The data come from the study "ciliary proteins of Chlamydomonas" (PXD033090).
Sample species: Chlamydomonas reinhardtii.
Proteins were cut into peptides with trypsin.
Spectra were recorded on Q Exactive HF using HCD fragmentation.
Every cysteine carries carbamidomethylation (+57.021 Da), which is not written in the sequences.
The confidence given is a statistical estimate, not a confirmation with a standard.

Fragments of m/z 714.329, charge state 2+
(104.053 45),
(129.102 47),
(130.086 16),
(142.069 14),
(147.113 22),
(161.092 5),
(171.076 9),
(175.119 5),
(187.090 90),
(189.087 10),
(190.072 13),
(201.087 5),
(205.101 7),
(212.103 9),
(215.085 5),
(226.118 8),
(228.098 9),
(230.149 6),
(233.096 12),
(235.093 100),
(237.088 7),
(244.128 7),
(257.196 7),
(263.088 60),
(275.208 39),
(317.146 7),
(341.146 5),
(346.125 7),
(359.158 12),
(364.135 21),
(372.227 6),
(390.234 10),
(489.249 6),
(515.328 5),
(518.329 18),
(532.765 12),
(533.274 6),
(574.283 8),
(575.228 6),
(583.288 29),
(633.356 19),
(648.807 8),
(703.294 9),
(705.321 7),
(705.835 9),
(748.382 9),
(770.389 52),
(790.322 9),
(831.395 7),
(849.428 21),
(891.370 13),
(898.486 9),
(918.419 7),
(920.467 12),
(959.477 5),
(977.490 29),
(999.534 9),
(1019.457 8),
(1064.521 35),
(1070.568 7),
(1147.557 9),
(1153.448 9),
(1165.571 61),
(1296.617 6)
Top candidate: MMTSGATDDKDKK
Confidence: almost certain
Elemental formula: C56H98N16O23S2
Calculated monoisotopic mass: 1426.6432 Da
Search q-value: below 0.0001
Source protein: Calmodulin (P04352)
Location: 148-160
Taxon: Chlamydomonas reinhardtii
Neutral mass: 1426.643 Da
Order not shown by the fragments: none
Ion assignments: 104.053 = imm(M), 129.102 = y1-H2O+, 130.086 = y1-NH3+, 147.113 = y1+, 161.092 = int TS-CO, 171.076 = int TS-H2O, 189.087 = int TS, 205.101 = int MT-CO, 215.085 = int MT-H2O, 233.096 = int MT, 235.093 = a2+, 244.128 = int DK, 257.196 = y2-H2O+, 263.088 = b2+, 275.208 = y2+, 317.146 = int TSGA, 346.125 = b3-H2O+, 364.135 = b3+, 372.227 = y3-H2O+, 390.234 = y3+, 489.249 = y9++, 518.329 = y4+, 532.765 = y10++, 574.283 = y11-H2O++, 583.288 = y11++, 633.356 = y5+, 648.807 = y12++, 705.321 = parent-H2O++, 748.382 = y6+, 849.428 = y7+, 920.467 = y8+, 959.477 = y9-H2O+, 977.490 = y9+, 1064.521 = y10+, 1147.557 = y11-H2O+, 1153.448 = b11+, 1165.571 = y11+, 1296.617 = y12+
Probable second peptide in the scan: ASAEATKPNQQQR, charge 2, m/z 714.86; its peaks: 175.119 = y1+, 359.158 = b4+, 770.389 = y6+, 898.486 = y7+, 999.534 = y8+, 1070.568 = y9+